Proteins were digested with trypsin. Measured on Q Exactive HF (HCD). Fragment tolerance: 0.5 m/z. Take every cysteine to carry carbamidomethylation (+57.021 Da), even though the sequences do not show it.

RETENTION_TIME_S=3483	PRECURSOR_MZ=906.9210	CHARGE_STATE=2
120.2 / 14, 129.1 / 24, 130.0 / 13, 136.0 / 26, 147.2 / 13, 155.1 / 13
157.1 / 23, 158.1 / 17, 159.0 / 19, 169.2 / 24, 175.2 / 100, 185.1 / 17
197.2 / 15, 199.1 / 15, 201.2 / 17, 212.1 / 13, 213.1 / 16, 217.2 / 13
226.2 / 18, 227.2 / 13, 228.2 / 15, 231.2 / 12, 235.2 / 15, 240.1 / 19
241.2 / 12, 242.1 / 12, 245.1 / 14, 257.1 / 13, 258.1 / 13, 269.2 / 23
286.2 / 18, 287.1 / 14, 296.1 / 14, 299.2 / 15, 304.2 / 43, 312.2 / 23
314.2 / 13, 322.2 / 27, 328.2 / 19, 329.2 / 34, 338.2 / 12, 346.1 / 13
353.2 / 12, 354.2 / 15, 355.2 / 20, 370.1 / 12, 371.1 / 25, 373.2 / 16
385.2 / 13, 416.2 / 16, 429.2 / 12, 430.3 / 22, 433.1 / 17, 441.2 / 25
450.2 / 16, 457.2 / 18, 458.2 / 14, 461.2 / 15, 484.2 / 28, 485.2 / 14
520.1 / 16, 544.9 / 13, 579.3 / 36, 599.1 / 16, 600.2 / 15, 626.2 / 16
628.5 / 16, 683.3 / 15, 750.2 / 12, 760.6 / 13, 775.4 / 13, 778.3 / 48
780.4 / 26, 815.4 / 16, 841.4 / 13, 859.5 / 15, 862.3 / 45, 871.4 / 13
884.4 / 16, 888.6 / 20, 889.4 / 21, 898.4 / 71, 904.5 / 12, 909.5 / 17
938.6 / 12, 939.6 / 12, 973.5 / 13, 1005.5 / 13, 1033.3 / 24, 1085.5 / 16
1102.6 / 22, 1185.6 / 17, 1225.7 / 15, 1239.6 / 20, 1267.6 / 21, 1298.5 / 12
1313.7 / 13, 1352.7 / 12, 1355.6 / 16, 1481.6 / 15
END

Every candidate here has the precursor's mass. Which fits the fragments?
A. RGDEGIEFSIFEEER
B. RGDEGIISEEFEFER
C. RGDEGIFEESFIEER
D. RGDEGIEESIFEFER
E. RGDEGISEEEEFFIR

Selected: C, RGDEGIFEESFIEER.

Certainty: high
Assigned peaks:
175.2 y1
304.2 y2
433.1 y3
780.4 y6
909.5 y7
1185.6 y9
1298.5 y10
1355.6 y11
329.2 b3
458.2 b4
628.5 b6
775.4 b7
904.5 b8
1267.6 b11
157.1 y1-H2O
286.2 y2-H2O
416.2 y3-NH3
197.2 b2-NH3
312.2 b3-NH3
441.2 b4-NH3
1102.6 b10-H2O
129.1 a1
898.4 precursor-H2O²⁺
120.2 immonium F